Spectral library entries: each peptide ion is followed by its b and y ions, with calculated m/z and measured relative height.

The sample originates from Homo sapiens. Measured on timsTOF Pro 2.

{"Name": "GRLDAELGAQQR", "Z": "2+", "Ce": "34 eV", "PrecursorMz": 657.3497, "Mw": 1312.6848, "peaks": [[431.236, 696, "y3"], [442.241, 772, "b4"], [502.273, 439, "y4"], [559.295, 741, "y5"], [642.321, 636, "b6"], [672.379, 999, "y6"], [801.421, 151, "y7"], [872.458, 757, "y8"], [883.463, 484, "b9"], [987.485, 741, "y9"], [1011.522, 166, "b10"], [1139.580, 394, "b11"]]}

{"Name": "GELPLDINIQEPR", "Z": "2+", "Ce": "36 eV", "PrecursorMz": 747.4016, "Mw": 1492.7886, "peaks": [[272.172, 624, "y2"], [300.155, 999, "b3"], [397.208, 446, "b4"], [401.214, 571, "y3"], [529.273, 820, "y4"], [625.319, 714, "b6"], [642.357, 714, "y5"], [738.403, 214, "b7"], [756.400, 232, "y6"], [869.484, 696, "y7"], [965.530, 464, "b9"], [984.511, 482, "y8"], [1097.595, 410, "y9"], [1194.648, 178, "y10"]]}

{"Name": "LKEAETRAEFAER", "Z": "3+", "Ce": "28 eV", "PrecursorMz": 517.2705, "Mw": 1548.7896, "peaks": [[242.186, 164, "b2"], [361.677, 216, "y6^2"], [371.229, 164, "b3"], [375.199, 202, "y3"], [490.251, 310, "y8^2"], [522.267, 263, "y4"], [554.773, 178, "y9^2"], [590.291, 502, "y10^2"], [651.310, 56, "y5"], [654.813, 999, "y11^2"], [718.860, 47, "y12^2"], [722.347, 122, "y6"]]}

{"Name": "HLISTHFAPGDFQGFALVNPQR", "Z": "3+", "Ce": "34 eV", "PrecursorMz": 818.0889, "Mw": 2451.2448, "peaks": [[251.150, 999, "b2"], [364.234, 255, "b3"], [400.230, 701, "y3"], [418.724, 584, "b7^2"], [454.243, 648, "b8^2"], [514.273, 574, "y4"], [531.280, 340, "b10^2"], [552.314, 266, "b5"], [565.309, 468, "y10^2"], [588.793, 861, "b11^2"], [613.342, 361, "y5"], [689.373, 457, "b6"], [724.868, 223, "y13^2"], [726.357, 457, "b13^2"], [726.426, 446, "y6"], [754.868, 765, "b14^2"], [773.394, 298, "y14^2"], [797.463, 244, "y7"], [828.402, 531, "b15^2"], [836.441, 234, "b7"], [863.920, 128, "b16^2"], [907.478, 553, "b8"], [920.462, 468, "b17^2"], [944.531, 106, "y8"], [969.997, 617, "b18^2"], [1001.553, 659, "y9"], [1101.558, 128, "y20^2"], [1176.580, 553, "b11"], [1323.648, 117, "b12"], [1545.781, 404, "y14"]]}

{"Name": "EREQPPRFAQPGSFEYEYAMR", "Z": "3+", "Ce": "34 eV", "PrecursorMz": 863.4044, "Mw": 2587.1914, "peaks": [[377.197, 771, "y3"], [540.260, 890, "y4"], [543.252, 413, "b4"], [556.286, 434, "b9^2"], [668.841, 271, "b11^2"], [669.302, 369, "y5"], [675.295, 109, "y11^2"], [878.924, 521, "b15^2"], [1023.481, 423, "y17^2"], [1024.977, 999, "b17^2"], [1087.510, 478, "y18^2"], [1152.031, 217, "y19^2"], [1207.547, 282, "b20^2"], [1349.583, 489, "y11"]]}

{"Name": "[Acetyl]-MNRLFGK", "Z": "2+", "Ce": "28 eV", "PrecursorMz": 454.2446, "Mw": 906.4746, "peaks": [[351.203, 66, "y3"], [444.202, 999, "b3"], [464.287, 139, "y4"], [557.286, 266, "b4"], [620.388, 85, "y5"], [704.355, 126, "b5"], [734.431, 193, "y6"], [761.376, 152, "b6"]]}